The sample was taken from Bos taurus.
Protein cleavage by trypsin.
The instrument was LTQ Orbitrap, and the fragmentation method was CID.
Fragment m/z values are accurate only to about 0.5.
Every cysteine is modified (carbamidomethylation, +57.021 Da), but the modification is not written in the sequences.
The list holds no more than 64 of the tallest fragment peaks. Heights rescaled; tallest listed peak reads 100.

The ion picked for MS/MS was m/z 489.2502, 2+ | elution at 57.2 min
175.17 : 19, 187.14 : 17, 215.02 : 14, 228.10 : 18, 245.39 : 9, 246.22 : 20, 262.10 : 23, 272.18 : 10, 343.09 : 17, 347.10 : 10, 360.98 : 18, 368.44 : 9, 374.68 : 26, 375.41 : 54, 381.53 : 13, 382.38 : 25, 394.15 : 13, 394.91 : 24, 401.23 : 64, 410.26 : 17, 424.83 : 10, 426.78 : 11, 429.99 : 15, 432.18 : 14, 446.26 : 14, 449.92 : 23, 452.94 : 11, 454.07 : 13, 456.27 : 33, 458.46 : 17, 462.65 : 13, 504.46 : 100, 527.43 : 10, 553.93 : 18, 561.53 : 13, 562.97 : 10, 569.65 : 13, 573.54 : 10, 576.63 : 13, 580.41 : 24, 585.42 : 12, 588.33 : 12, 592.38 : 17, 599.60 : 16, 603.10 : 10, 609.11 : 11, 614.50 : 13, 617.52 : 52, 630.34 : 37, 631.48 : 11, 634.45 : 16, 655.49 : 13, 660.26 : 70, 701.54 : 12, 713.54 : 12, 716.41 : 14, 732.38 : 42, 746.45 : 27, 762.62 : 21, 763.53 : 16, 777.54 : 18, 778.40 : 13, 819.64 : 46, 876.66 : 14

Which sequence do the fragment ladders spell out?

The precursor is at m/z 489.2502, its charge is 2+, and its neutral mass is 976.486 Da.

The y ions, taken from the C-terminus, build up from water plus a proton (19.018):
y1 175.17: +156.15 = R
y2 262.10: +86.93 = S
y3 375.41: +113.31 = L/I
y4 504.46: +129.05 = E
y5 617.52: +113.06 = L/I
y6 732.38: +114.86 = D
y7 819.64: +87.26 = S
y8 876.66: +57.02 = G
Mass difference, last y ion to MH+: 100.83 = T

b ions, from the N-terminus, starting at a proton (1.007):
b(n) 246.22: +245.21 = tentatively M + N, order unknown
b(n) 716.41: +470.19 = residues left unassigned
Interval from the last b ion to the full peptide (MH+ less H2O): 243.07 = tentatively D + K/Q, or E + N, or G + W, or R + S, order unknown

The peptide comes out as TGSDLEISR, calculated mass 976.483 Da. These steps cannot tell L from I.

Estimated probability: 99%
Fragment assignments: y1 = 175.17 | y2 = 262.10 | y3 = 375.41 | y4 = 504.46 | y5 = 617.52 | y6 = 732.38 | y7 = 819.64 | y8 = 876.66 | b3 = 246.22 | b7 = 716.41 | b3-H2O = 228.10 | b5-H2O = 456.27 | b6-H2O = 585.42